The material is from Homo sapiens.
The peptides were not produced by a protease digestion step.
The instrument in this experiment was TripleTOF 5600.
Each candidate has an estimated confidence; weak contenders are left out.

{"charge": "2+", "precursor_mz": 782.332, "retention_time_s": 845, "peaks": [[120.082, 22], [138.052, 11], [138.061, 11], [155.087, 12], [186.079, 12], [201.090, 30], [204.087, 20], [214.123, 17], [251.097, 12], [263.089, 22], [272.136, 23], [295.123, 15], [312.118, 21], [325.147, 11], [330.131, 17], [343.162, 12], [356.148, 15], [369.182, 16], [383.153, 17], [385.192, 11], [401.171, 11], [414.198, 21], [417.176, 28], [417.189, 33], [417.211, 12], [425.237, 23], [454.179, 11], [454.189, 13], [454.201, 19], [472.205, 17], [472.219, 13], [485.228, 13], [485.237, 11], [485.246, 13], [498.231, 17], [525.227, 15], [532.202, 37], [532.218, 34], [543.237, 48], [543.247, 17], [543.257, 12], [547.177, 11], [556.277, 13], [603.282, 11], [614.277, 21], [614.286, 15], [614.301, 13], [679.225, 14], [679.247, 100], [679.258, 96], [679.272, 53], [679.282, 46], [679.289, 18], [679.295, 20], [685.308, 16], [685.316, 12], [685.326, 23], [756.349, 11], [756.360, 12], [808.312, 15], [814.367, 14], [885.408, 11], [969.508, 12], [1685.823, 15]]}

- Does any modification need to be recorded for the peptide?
  No reportable modification.

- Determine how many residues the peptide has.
  It contains 16 residues.

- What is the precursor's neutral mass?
  The value is 1562.649 Da, the product of (m/z − 1.00728) and 2.

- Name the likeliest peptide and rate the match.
  EAEAAAAAAEPGFDDE
Est. probability: 99%
Next best: n/a

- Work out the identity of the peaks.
  120.082 immonium F | 201.090 b_2 | 263.089 y_2 | 312.118 b_3-18 | 330.131 b_3 | 343.162 int AEAA | 383.153 b_4-18 | 401.171 b_4 | 417.176 int PGFD | 454.189 b_5-18 | 472.205 b_5 | 525.227 b_6-18 | 532.202 int PGFDD | 543.237 b_6 | 614.277 b_7 | 679.258 y_6 | 685.316 b_8 | 756.349 b_9 | 808.312 y_7 | 885.408 b_10

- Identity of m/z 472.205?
  m/z: 472.205 | Ion: b_5 | Description: the first 5 residues (EAEAA), charge 1+